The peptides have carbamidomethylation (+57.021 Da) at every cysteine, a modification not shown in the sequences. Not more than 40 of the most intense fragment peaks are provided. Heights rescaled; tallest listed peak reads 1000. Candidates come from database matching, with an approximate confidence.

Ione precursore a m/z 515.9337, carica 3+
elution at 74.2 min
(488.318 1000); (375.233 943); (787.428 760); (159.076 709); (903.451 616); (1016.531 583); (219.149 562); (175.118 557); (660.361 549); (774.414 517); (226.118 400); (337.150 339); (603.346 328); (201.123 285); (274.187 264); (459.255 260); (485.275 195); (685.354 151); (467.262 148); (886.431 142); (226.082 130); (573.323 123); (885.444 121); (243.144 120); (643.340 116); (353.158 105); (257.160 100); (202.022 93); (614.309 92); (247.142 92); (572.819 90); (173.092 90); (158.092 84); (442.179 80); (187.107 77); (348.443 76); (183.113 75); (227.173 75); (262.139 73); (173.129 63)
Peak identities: 158.092: y1-NH3, 159.076: b2, 173.129: int TV-CO, 175.118: y1, 183.113: int TV-H2O, 201.123: int TV, 243.144: int NK, 257.160: y2-NH3, 274.187: y2, 375.233: y3, 488.318: y4, 572.819: y10++, 573.323: y10++ isotope, 603.346: y5, 643.340: b6, 660.361: y6, 685.354: y12-H2O++, 774.414: y7, 885.444: y8-H2O, 886.431: b8, 903.451: y8, 1016.531: y9
ID: SAENKLENGDITVR (99%)
Calculated monoisotopic mass: 1544.7794 Da | Matched intensity: 67% | Measured neutral mass: 1544.779 Da | Order not fixed by the main ion series: S1-A2, E3-N4

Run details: The sample: organism: Trichodesmium; material: colonies of mixed morphology; setting: open ocean surface, subtropical Atlantic; extract: SDS protein extract, tryptic digest. Proteolysis was carried out with trypsin. Acquisition instrument: Q Exactive HF.